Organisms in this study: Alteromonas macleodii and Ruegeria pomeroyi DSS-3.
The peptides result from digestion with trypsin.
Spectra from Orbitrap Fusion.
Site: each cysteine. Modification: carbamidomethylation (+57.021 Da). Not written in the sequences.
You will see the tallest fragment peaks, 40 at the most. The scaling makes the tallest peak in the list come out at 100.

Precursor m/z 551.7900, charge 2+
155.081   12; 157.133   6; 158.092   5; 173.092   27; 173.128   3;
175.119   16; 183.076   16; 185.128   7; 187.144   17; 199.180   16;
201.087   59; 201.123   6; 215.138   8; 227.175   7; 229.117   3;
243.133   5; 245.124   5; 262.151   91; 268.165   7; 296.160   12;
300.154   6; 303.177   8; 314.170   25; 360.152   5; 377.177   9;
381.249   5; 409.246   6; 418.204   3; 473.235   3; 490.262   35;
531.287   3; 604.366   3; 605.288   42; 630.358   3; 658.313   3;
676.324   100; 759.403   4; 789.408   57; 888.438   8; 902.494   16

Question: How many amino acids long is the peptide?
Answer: A total of 10 residues.

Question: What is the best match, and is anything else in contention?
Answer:
* EALLADIDSR (confidence 99%)

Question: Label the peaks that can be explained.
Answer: internal AL-CO 157.133, y1-NH3 158.092, a2 173.092, y1 175.119, b2-H2O 183.076, internal AL 185.128, internal LL-CO 199.180, b2 201.087, internal DI-CO 201.123, internal LL 227.175, internal DI 229.117, y2-NH3 245.124, y2 262.151, b3-H2O 296.160, internal LAD 300.154, b3 314.170, y3-NH3 360.152, y3 377.177, b4-H2O 409.246, y4-NH3 473.235, y4 490.262, y5 605.288, y6-H2O 658.313, y6 676.324, y7 789.408, y8 902.494

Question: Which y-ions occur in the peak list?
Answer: y1, y2, y3, y4, y5, y6, y7 and y8.

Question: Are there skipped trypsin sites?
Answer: No missed sites.